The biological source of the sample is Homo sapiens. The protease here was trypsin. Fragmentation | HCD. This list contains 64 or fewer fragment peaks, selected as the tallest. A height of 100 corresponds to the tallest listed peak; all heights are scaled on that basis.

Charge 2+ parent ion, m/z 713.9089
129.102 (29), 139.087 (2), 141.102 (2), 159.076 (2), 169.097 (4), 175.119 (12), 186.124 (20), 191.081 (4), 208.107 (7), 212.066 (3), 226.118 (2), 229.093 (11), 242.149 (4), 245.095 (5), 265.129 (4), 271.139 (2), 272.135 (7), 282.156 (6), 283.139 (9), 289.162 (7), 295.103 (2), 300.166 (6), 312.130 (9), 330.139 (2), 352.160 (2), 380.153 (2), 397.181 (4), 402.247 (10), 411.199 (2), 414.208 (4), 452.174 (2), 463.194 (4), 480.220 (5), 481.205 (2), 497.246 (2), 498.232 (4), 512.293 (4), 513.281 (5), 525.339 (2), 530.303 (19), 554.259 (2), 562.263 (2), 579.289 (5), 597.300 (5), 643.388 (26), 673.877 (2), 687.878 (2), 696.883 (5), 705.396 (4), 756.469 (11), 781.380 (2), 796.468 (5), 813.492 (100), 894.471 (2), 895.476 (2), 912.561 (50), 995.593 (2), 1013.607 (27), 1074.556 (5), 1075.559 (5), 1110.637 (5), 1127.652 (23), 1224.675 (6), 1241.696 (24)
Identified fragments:
y7+: 813.492
y8+: 912.561
y9+: 1013.607
y5+: 643.388
y11+: 1241.696
y10+: 1127.652
b2+: 186.124
y4+: 530.303
y1+: 175.119
y6+: 756.469
internal-NN: 229.093
y3+: 402.247
internal-NNT-H2O: 312.130
b3-NH3+: 283.139
y2-NH3+: 272.135
y2+: 289.162
b3+: 300.166
b3-H2O+: 282.156
y11-NH3+: 1224.675
y7-NH3+: 796.468
b6-NH3+: 597.300
y4-H2O+: 512.293
b2-NH3+: 169.097
parent-NH3++: 705.396
b4-NH3+: 397.181
internal-IQ: 242.149
b4+: 414.208
b5-NH3+: 498.232
b5-H2O+: 497.246
y9-H2O+: 995.593
internal-NNT: 330.139
Suggested sequence: GKNNTVGLIQLNR
Match confidence: 0.99
Other contenders: nothing close
Theoretical neutral mass: 1425.8052 Da; Mass error: -1.4 ppm; Backbone bonds with an ion: 11 of 12; Protein: Enoyl-CoA hydratase, mitochondrial (ECHS1, P30084); Neutral mass: 1425.803 Da